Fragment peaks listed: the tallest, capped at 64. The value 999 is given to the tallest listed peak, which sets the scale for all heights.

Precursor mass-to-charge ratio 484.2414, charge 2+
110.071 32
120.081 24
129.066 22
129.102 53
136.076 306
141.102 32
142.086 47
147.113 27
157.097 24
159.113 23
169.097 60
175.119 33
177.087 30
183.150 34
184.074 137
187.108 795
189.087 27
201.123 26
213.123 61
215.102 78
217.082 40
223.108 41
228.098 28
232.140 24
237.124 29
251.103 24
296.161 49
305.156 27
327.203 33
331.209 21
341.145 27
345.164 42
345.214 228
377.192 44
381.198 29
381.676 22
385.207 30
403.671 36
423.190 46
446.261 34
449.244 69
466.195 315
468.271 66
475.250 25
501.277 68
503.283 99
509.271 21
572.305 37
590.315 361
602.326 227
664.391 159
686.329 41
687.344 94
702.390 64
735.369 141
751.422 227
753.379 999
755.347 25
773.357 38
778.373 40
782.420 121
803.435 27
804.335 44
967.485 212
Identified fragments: 147.113 -> y1, 345.214 -> y3, 446.261 -> y4, 503.283 -> y5, 590.315 -> y6, 753.379 -> y7, 377.192 -> y7++, 215.102 -> b2, 129.102 -> y1-H2O, 327.203 -> y3-H2O, 572.305 -> y6-H2O, 735.369 -> y7-H2O, 187.108 -> a2, 223.108 -> int(YS-CO), 251.103 -> int(YS), 136.076 -> immonium Y
Peptide: DVYSGTPTK
Confidence in the match: 99%
Precursor mass error: +2.5 ppm; Intensity explained: 53%; Backbone bonds with an ion: 6 of 8; Source protein: Histone RNA hairpin-binding protein (SLBP, Q14493); Protein positions: 233-241; Species: Homo sapiens; Observed mass: 966.468 Da

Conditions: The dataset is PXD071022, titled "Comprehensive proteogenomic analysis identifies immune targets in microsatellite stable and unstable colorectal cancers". Species of origin: Homo sapiens. Conditions of this sample: material: primary tumor tissue (colon); clinical group: colorectal adenocarcinoma; extract: HLA class I peptides (W6/32 immunoprecipitation). The experiment did not involve protease digestion of the sample. The data come from Orbitrap Ascend.